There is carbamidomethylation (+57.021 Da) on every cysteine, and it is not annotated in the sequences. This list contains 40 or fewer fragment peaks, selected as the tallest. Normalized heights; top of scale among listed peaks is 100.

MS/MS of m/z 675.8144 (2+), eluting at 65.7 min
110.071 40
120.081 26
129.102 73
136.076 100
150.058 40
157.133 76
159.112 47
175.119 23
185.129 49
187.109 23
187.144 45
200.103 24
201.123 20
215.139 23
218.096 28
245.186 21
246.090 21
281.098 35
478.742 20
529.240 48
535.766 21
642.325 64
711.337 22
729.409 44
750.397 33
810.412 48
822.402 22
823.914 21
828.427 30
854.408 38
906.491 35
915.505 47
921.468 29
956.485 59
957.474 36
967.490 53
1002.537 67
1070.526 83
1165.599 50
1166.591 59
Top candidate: LDYHISVQNMM, probability 99%
Formula: C58H91N15O18S2; Mass error: +2.6 ppm; Matched intensity: 37%; Bonds covered: 6 of 10; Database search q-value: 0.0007; From protein: ATP synthase peripheral stalk subunit b, mitochondrial (Atp5pb, Q9CQQ7); Organism: Mus musculus; Order taken from the database: L1-H4, S6-V7
Fragment assignments:
- y1, 150.058
- y2, 281.098
- b4, 529.240
- b5, 642.325
- b7, 828.427
- b8, 956.485
- b8^2, 478.742
- b9, 1070.526
- b9^2, 535.766
- b7-H2O, 810.412
- a2, 201.123
- imm(H), 110.071
- imm(Y), 136.076

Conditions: organism=Mus musculus. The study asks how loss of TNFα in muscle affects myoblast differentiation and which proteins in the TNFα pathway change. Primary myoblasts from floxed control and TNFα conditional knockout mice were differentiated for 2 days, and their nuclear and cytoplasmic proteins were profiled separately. Conditions of this sample: material: primary myoblasts; genotype: floxed control (Tnf flox); time: 2 days differentiation; extract: cytoplasmic protein fraction. Proteins were digested with trypsin. Fragmentation: HCD; instrument: Orbitrap Exploris 480.